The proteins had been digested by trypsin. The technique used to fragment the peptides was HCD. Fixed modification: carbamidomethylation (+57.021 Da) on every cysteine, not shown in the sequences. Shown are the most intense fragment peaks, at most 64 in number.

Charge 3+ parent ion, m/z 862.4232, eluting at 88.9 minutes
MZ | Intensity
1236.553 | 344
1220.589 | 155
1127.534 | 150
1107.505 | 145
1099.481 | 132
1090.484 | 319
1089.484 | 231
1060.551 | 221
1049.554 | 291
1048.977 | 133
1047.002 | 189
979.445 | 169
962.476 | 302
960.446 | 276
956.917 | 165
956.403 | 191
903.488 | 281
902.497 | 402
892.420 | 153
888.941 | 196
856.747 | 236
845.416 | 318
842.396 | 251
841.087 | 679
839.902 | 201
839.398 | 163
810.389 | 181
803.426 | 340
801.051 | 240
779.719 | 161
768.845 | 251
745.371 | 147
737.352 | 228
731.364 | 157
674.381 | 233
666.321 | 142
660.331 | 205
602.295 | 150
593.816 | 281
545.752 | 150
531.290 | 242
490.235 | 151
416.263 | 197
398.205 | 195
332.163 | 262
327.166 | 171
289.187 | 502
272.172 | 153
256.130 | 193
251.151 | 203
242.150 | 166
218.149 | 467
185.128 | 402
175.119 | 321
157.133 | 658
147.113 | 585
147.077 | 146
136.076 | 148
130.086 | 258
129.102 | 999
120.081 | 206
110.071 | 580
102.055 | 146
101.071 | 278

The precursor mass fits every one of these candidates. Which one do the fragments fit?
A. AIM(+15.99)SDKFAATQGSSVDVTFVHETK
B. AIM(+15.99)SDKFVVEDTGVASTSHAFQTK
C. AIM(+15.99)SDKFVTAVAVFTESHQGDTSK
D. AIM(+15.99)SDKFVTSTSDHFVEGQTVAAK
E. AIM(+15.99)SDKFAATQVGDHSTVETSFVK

Choose D, AIM(+15.99)SDKFVTSTSDHFVEGQTVAAK.

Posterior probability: 0.99
Marked peaks:
y1-H2O	129.10
prec-CH4SO^3	841.09
a2	157.13
y1	147.11
imm(H)	110.07
y3	289.19
y2	218.15
y9	902.50
b2	185.13
y8	803.43
b20-H2O^2	1090.48
y18^2	962.48
y10	1049.55
y11^2	593.82
imm(Q)	101.07
b3	332.16
y1-NH3	130.09
b14^2	768.85
b15^2	842.40
y22^3	801.05
prec-NH3^3	856.75
y7	674.38
imm(F)	120.08
y16^2 isotope	839.90
y17^2	888.94
int. VAA	242.15
y16^2	839.40
y21^2	1127.53
y14^2	745.37
imm(E)	102.06
b19^2	1048.98